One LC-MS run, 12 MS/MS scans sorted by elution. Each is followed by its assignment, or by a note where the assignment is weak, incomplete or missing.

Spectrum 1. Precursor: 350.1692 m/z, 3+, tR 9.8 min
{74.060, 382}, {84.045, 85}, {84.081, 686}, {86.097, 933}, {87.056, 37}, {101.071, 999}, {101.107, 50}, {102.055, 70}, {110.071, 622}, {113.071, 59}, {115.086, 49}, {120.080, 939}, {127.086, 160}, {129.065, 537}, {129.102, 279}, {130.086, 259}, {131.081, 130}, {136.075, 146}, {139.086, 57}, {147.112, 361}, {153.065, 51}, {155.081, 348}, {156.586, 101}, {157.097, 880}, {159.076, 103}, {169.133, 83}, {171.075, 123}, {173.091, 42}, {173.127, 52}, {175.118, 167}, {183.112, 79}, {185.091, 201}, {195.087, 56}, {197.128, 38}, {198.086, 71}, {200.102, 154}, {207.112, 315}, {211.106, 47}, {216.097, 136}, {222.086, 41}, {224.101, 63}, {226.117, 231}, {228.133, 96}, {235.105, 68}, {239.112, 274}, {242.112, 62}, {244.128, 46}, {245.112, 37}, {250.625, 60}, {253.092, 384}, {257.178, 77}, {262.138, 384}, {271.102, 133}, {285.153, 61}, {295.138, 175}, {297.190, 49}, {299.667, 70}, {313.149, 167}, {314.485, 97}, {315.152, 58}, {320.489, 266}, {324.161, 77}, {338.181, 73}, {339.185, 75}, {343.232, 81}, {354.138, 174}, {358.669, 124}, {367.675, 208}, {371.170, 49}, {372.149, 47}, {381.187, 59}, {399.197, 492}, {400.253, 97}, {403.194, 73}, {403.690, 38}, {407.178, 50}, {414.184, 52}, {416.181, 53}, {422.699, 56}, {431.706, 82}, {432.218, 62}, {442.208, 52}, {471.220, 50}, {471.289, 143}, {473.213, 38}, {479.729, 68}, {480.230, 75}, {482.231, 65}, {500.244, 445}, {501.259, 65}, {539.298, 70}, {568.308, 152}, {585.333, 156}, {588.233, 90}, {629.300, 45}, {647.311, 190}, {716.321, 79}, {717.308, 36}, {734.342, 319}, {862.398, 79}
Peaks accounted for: no assignments
Proposed peptide: not identified
Observed mass: 1047.486 Da

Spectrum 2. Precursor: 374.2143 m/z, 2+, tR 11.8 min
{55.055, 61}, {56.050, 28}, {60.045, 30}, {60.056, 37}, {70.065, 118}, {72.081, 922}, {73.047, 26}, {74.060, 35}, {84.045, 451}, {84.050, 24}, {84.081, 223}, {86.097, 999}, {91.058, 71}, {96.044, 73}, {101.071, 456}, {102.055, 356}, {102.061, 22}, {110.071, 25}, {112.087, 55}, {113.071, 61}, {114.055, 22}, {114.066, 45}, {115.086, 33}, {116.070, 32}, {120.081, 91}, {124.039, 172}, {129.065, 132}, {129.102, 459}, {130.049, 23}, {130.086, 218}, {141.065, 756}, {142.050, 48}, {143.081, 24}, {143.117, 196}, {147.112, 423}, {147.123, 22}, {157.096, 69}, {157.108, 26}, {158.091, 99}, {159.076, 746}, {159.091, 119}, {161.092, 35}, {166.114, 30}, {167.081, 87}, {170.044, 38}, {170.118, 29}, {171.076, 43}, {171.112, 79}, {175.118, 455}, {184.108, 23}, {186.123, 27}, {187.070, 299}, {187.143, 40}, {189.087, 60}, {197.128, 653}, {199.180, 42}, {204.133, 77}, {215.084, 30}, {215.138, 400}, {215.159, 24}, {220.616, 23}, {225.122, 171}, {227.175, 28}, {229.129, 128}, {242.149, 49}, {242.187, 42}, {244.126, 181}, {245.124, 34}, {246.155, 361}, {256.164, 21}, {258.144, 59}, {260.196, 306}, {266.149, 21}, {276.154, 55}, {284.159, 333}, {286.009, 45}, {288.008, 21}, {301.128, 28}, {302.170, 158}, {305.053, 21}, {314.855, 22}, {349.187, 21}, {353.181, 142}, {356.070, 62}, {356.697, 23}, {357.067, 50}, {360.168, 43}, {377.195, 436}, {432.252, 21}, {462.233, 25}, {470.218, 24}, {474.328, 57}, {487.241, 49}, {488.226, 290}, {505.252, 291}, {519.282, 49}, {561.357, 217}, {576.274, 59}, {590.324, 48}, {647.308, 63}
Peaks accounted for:
m/z 60.045: S immonium
m/z 74.060: T immonium
m/z 84.045: E-H2O immonium
m/z 84.081: K-NH3 immonium
m/z 86.097: L/I immonium
m/z 102.055: E immonium
m/z 129.102: y1-H2O
m/z 130.086: y1-NH3
m/z 147.112: y1
m/z 159.076: a2
m/z 187.070: b2
m/z 242.187: y2-H2O
m/z 260.196: y2
m/z 284.159: internal-STL-H2O
m/z 302.170: internal-STL
m/z 470.218: b5-H2O
m/z 474.328: y4
m/z 561.357: y5
Proposed peptide: GESTLLK
Confidence in the match: long shot
Observed mass: 746.414 Da

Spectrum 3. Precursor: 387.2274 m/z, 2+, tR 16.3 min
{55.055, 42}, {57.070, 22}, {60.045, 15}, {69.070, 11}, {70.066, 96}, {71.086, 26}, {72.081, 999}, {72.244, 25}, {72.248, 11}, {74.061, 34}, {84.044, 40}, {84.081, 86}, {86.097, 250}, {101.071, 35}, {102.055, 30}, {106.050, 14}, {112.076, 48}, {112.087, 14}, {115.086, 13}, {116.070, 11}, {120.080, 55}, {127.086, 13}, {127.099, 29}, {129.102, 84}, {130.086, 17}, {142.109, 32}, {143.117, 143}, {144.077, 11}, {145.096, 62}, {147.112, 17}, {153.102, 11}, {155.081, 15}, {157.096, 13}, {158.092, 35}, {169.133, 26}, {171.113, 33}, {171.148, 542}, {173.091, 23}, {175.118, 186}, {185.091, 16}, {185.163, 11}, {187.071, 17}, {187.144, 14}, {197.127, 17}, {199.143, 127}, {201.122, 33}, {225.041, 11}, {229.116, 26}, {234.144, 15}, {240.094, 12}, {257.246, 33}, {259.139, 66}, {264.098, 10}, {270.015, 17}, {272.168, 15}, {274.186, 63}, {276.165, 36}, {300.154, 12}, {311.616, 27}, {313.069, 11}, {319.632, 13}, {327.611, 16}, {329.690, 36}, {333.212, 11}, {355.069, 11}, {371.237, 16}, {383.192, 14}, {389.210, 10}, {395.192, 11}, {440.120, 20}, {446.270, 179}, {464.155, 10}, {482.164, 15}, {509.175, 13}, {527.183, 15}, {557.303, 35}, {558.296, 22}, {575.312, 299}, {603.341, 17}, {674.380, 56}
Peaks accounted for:
m/z 72.081: V immonium
m/z 74.061: T immonium
m/z 84.044: E-H2O immonium
m/z 86.097: L/I immonium
m/z 102.055: E immonium
m/z 112.087: R-NH3 immonium
m/z 143.117: internal-GL-CO
m/z 158.092: y1-NH3
m/z 171.113: internal-GL
m/z 171.148: a2
m/z 175.118: y1
m/z 187.071: internal-EG
m/z 199.143: b2
m/z 201.122: internal-VE-CO
m/z 229.116: internal-VE
m/z 259.139: y2-NH3
m/z 276.165: y2
m/z 300.154: internal-EGL
m/z 371.237: y3-H2O
m/z 446.270: y4
m/z 557.303: y5-H2O
m/z 575.312: y5
m/z 674.380: y6
Proposed peptide: VVEGLTR
Confidence in the match: likely
Observed mass: 772.440 Da

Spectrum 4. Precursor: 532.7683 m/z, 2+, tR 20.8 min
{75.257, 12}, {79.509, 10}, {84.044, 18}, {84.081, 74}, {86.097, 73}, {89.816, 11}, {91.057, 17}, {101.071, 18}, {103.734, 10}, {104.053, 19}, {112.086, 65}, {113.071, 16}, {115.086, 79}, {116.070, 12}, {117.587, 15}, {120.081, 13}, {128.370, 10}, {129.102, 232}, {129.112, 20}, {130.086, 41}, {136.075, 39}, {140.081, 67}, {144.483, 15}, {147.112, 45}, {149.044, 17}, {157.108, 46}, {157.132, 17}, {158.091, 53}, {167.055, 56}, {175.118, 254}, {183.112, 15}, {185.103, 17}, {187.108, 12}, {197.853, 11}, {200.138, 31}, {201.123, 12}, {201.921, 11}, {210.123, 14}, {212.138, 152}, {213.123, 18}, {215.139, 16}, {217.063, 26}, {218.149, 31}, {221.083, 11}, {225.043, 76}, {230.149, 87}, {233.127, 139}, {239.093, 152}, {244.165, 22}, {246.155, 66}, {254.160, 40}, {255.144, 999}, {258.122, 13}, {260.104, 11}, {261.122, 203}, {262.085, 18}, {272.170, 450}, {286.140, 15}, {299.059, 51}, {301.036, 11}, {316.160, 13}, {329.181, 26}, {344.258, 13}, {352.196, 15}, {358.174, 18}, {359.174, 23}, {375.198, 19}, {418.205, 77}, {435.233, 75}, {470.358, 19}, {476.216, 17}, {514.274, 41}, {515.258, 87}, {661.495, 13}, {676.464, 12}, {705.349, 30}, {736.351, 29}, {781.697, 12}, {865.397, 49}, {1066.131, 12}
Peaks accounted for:
m/z 84.044: E-H2O immonium
m/z 84.081: K-NH3 immonium
m/z 86.097: L/I immonium
m/z 112.086: R-NH3 immonium
m/z 120.081: F immonium
m/z 129.112: R immonium
m/z 157.108: y1-H2O
m/z 158.091: y1-NH3
m/z 175.118: y1
m/z 183.112: b2-NH3
m/z 200.138: b2
m/z 213.123: b4-NH3 2+
m/z 246.155: y2
m/z 329.181: b3
m/z 476.216: y4
m/z 736.351: y6
m/z 865.397: y7
Proposed peptide: AKELFDDAR
Confidence in the match: toss-up
Observed mass: 1063.522 Da

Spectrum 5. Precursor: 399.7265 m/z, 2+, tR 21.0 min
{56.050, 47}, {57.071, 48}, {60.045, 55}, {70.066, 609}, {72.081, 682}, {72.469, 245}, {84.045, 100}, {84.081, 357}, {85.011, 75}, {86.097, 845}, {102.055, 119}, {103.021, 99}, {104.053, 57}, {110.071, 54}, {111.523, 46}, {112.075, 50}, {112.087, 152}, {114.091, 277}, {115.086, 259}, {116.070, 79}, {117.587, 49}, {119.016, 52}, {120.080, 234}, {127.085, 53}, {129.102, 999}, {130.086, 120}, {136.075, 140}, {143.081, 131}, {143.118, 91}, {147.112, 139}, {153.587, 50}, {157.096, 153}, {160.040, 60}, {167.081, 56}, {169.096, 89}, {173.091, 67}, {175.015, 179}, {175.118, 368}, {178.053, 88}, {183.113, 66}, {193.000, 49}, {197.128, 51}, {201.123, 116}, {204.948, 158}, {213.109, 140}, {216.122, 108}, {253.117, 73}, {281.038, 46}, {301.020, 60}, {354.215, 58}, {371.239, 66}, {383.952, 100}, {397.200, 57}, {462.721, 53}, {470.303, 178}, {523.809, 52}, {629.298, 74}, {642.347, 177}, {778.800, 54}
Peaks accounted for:
m/z 70.066: P immonium
m/z 72.081: V immonium
m/z 112.087: R-NH3 immonium
m/z 129.102: a2
m/z 157.096: b2
m/z 175.118: y1
m/z 354.215: y3-NH3
m/z 371.239: y3
m/z 470.303: y4
m/z 642.347: y6
Proposed peptide: GVGDVPVR
Confidence in the match: toss-up
Observed mass: 797.438 Da

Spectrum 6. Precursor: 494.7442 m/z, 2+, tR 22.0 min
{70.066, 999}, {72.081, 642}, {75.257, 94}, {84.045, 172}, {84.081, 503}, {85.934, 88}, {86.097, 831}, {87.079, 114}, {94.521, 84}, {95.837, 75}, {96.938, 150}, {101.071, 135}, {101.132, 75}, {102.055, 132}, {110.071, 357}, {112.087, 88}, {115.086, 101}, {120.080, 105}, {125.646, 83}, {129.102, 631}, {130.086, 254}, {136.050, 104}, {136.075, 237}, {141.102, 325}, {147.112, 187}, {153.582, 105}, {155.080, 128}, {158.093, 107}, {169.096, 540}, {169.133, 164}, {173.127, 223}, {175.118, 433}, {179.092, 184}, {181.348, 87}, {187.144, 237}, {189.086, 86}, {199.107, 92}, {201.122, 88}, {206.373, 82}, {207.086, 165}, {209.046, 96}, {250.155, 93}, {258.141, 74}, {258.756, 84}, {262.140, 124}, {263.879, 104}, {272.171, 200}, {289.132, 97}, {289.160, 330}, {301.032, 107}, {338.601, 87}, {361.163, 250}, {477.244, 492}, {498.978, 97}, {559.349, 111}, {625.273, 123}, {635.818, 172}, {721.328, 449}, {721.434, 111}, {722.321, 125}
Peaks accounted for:
m/z 70.066: P immonium
m/z 72.081: V immonium
m/z 112.087: R-NH3 immonium
m/z 136.075: Y immonium
m/z 141.102: a2
m/z 158.093: y1-NH3
m/z 169.096: b2
m/z 175.118: y1
m/z 250.155: b3-H2O
m/z 289.160: y2
m/z 361.163: y6 2+
m/z 721.328: y6
Proposed peptide: APVPGYDNR
Confidence in the match: toss-up
Observed mass: 987.474 Da

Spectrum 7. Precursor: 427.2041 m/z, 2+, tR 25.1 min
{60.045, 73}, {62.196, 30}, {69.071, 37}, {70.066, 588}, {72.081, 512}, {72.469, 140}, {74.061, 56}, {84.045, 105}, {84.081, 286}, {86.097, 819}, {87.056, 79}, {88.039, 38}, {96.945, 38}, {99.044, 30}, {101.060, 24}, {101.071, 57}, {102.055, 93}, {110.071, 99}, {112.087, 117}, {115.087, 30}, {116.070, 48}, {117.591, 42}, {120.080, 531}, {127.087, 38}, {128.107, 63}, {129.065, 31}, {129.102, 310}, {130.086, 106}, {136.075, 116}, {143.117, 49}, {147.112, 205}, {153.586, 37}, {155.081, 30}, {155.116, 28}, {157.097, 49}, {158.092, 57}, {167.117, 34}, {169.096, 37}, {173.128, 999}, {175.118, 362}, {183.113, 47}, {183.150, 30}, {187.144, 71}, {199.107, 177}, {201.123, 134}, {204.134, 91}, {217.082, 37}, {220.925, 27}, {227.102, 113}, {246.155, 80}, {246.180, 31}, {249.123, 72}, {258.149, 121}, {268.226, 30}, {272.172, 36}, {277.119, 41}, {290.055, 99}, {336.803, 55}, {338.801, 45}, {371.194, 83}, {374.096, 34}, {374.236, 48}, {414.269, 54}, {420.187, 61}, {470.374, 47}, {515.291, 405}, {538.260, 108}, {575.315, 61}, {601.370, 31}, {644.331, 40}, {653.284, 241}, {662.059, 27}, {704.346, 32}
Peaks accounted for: no assignments
Proposed peptide: unassigned
Observed mass: 852.394 Da

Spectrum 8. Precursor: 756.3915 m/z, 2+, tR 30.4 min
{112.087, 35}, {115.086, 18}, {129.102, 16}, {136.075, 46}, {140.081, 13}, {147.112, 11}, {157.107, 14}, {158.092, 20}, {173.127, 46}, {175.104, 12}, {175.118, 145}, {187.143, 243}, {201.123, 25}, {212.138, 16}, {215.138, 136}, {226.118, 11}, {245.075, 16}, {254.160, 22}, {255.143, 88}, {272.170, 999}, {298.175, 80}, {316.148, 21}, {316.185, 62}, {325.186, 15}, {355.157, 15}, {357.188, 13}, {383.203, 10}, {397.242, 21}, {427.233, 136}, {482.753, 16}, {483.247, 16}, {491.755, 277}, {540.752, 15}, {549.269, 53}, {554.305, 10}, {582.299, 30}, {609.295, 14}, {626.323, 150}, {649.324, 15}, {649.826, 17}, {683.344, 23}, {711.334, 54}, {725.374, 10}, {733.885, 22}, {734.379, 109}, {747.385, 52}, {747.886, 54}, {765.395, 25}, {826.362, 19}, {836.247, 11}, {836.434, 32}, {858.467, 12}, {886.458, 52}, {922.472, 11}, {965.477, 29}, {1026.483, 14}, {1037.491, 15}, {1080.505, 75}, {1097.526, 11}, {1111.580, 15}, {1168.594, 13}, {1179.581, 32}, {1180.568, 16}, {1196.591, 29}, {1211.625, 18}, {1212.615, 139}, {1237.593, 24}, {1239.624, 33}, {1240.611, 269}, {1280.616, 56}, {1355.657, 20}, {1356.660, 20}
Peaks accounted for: no assignments
Proposed peptide: unidentified
Observed mass: 1510.768 Da

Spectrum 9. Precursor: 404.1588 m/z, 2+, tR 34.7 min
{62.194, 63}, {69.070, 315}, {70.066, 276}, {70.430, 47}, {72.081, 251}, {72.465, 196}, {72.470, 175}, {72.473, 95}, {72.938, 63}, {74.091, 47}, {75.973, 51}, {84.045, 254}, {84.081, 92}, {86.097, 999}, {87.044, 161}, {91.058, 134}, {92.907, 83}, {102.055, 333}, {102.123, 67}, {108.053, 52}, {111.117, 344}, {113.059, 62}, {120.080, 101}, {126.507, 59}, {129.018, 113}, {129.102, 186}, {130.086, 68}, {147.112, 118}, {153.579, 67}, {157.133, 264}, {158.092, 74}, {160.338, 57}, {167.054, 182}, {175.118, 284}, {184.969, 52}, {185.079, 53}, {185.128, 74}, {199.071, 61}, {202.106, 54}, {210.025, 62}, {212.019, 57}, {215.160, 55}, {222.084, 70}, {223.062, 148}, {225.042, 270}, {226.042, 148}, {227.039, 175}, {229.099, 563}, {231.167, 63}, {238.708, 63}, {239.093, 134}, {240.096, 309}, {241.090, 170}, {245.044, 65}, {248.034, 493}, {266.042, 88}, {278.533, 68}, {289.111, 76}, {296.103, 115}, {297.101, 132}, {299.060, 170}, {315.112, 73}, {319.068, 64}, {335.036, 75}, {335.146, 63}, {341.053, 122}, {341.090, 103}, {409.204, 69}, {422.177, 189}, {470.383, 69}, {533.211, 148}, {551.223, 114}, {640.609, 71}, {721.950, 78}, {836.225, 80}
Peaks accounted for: no assignments
Proposed peptide: unidentified
Observed mass: 806.303 Da

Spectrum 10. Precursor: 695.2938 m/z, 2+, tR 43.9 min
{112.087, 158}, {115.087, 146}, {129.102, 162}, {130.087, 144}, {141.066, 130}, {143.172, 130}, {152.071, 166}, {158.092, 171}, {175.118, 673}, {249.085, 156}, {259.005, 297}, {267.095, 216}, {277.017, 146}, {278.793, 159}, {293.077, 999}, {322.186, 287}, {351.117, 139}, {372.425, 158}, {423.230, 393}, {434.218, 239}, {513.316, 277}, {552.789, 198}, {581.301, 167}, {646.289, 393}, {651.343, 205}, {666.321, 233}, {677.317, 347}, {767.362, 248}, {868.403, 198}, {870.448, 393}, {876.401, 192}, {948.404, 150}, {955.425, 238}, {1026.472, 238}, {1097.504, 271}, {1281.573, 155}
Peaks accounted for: no assignments
Proposed peptide: not identified
Observed mass: 1388.573 Da

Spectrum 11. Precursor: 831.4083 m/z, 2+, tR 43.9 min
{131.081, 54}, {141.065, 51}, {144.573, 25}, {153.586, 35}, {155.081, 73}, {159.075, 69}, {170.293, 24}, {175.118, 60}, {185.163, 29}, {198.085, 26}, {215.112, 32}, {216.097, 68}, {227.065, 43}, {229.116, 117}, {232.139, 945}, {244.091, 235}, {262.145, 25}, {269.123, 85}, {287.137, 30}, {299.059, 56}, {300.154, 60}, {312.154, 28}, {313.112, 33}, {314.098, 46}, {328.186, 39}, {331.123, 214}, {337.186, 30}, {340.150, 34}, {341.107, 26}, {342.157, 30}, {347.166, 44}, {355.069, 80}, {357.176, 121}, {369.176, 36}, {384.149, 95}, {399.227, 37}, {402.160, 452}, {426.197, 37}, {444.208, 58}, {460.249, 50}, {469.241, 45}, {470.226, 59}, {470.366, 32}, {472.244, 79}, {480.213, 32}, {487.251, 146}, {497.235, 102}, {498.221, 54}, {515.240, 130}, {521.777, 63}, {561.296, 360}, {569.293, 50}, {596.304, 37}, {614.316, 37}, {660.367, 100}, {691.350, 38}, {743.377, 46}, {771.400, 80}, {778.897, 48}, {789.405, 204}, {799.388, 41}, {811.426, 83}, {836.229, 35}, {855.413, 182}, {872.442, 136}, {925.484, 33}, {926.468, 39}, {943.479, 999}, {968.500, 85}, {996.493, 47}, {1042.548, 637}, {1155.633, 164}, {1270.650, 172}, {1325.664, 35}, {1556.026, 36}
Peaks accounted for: no assignments
Proposed peptide: none found
Observed mass: 1660.802 Da

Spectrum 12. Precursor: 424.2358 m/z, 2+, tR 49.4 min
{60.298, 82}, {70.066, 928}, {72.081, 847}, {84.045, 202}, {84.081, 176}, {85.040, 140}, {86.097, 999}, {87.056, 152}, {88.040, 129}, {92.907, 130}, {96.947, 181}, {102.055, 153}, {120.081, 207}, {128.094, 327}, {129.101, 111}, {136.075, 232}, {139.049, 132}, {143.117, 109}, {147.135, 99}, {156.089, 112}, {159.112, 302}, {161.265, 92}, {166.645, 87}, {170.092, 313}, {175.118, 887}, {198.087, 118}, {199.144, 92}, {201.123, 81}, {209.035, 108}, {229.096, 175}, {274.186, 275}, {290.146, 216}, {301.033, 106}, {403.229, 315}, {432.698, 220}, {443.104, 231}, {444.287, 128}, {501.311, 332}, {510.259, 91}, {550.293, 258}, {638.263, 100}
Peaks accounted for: no assignments
Proposed peptide: no confident match
Observed mass: 846.457 Da

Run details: Sampled organism(s): Nitrospira moscoviensis. The sample: run type: fraction series; strain: M-1; genome: NZ_CP011801.1; material: cells; medium: NOB mineral salts medium with nitrite; setting: membrane bioreactor, steady state; extract: soluble protein fraction, high pH reversed-phase fractionated; fraction: high pH fraction 2. Protease for the digest: trypsin. Instrument used: Q Exactive.